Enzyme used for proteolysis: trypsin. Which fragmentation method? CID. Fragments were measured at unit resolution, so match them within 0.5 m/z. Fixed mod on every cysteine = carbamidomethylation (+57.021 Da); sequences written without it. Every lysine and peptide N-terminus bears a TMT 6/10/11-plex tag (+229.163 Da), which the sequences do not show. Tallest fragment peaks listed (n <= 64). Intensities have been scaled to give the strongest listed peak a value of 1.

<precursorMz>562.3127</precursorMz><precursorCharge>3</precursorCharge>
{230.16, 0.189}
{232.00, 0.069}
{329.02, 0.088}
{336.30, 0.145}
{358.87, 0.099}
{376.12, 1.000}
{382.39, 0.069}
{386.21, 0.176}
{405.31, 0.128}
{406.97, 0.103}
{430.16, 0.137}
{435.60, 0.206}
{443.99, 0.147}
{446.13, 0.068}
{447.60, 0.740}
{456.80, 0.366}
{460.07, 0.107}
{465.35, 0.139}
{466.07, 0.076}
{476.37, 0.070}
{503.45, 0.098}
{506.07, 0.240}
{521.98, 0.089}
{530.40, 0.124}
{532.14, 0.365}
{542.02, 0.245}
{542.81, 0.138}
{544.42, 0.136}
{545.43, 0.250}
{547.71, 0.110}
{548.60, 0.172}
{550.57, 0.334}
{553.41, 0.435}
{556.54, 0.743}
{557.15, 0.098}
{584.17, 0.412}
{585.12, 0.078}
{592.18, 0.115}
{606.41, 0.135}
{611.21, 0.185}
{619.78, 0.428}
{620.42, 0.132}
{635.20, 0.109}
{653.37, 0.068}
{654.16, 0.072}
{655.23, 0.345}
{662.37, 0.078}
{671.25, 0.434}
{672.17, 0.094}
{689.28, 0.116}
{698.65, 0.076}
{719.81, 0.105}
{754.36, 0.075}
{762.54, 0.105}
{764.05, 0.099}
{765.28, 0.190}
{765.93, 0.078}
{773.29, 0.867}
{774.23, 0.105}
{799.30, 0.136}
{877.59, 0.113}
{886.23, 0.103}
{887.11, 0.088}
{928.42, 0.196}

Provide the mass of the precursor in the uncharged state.
1683.916 Da, obtained as 3 × (m/z − 1.00728).

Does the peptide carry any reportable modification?
No modifications to list.

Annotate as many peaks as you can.
- 376.12: y1
- 584.17: y3
- 671.25: y4
- 336.30: y4++
- 799.30: y5
- 456.80: y6++
- 460.07: b2
- 773.29: b5
- 619.78: b9++
- 655.23: b10++
- 430.16: y2-NH3
- 653.37: y4-H2O
- 654.16: y4-NH3
- 447.60: y10+++ or y6-H2O++
- 556.54: parent-H2O+++
- 585.12: y3 isotope
- 672.17: y4 isotope
- 774.23: b5 isotope

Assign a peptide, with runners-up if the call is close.
DDALELQSHAK [0.98]

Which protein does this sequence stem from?
A-kinase anchor protein 12 (AKAP12, Q02952), residues 1317 to 1327.

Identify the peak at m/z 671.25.
Peak at m/z 671.25, assigned y4: the last 4 residues (SHAK), charge 1+.

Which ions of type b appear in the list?
b2, b5, b9 and b10.